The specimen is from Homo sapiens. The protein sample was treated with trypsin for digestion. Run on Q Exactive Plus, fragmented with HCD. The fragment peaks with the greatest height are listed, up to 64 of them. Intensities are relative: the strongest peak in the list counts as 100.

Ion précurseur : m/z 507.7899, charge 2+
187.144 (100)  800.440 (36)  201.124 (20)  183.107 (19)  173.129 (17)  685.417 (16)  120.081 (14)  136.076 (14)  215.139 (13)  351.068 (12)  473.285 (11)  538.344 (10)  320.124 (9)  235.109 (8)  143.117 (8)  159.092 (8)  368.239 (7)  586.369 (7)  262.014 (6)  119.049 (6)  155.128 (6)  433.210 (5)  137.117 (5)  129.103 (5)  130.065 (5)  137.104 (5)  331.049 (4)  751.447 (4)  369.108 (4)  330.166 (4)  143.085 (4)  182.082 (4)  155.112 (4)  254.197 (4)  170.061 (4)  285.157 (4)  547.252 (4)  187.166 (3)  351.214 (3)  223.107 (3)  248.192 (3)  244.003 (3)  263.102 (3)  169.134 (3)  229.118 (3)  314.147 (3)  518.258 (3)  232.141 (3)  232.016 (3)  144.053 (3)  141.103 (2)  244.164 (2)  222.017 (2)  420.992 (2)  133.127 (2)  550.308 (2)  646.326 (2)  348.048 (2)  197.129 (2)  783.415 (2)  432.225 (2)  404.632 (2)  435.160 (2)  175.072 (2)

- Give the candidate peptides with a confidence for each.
  TLDFGLNVK(+8)
Conf.: very strong

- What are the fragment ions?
  155.128 → y1 +K(+8)
254.197 → y2 +V
368.239 → y3 +N
538.344 → y5 +GL
685.417 → y6 +F
800.440 → y7 +D
215.139 → b2 +TL
330.166 → b3 +D
137.117 → y1-H2O
351.214 → y3-NH3
783.415 → y7-NH3
197.129 → b2-H2O
187.144 → a2
201.124 → int LD-CO
229.118 → int LD
235.109 → int DF-CO
263.102 → int DF
285.157 → int GLN
320.124 → int DFG
432.225 → int FGLN
433.210 → int LDFG
120.081 → immonium F